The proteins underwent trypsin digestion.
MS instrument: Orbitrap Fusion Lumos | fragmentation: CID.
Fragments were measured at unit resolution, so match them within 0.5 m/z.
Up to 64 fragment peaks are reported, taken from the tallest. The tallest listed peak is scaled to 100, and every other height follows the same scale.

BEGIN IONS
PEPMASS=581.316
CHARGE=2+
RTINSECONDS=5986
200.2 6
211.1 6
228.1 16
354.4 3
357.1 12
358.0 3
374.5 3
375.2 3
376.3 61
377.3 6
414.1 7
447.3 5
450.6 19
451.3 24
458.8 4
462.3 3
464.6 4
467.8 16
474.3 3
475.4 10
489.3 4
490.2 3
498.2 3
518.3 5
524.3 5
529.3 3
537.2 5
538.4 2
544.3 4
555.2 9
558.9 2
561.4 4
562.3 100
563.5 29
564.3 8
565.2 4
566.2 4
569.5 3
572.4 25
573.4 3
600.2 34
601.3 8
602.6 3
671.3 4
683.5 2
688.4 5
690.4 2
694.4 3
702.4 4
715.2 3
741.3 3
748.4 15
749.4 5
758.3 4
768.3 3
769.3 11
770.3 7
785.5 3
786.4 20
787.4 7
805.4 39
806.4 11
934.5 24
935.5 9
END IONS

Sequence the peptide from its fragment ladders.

The precursor sits at m/z 581.316 with charge 2+, so the neutral mass is 1160.617 Da.

y ladder, read from the C-terminal end, beginning with water plus a proton (19.018):
y1 376.3: +357.3 = K(+229.16)
y2 562.3: +186.0 = W
y3 748.4: +186.1 = W
y4 805.4: +57.0 = G
y5 934.5: +129.1 = E
From the final y ion to the full peptide (MH+): 227.1 = a gap that could be A + R, or L/I + N, or Q + V

b series, read from the N-terminus, beginning at a proton (1.007):
b2 228.1: +227.1 = a gap that could be A + R, or L/I + N, or Q + V
b3 357.1: +129.0 = E
b4 414.1: +57.0 = G
b5 600.2: +186.1 = W
b6 786.4: +186.2 = W
Last b ion to whole peptide (MH+, less water): 357.2 = K(+229.16)

From these steps alone: (227.1 Da)EGWWK(tmt).

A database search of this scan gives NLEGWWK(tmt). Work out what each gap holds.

227.1 = NL (calculated 227.127)
Total: 1160.618 Da calculated, 1160.617 Da from the precursor.

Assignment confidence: near certain, 99%
Fragment ions: 376.3 = y1, 562.3 = y2, 748.4 = y3, 805.4 = y4, 934.5 = y5, 467.8 = y5++, 228.1 = b2, 357.1 = b3, 414.1 = b4, 600.2 = b5, 786.4 = b6, 544.3 = y2-H2O, 211.1 = b2-NH3, 768.3 = b6-H2O, 769.3 = b6-NH3, 200.2 = a2, 758.3 = a6, 572.4 = precursor-H2O++, 358.0 = b3 isotope, 377.3 = y1 isotope, 563.5 = y2 isotope, 601.3 = b5 isotope, 749.4 = y3 isotope, 770.3 = b6-NH3 isotope, 806.4 = y4 isotope, 935.5 = y5 isotope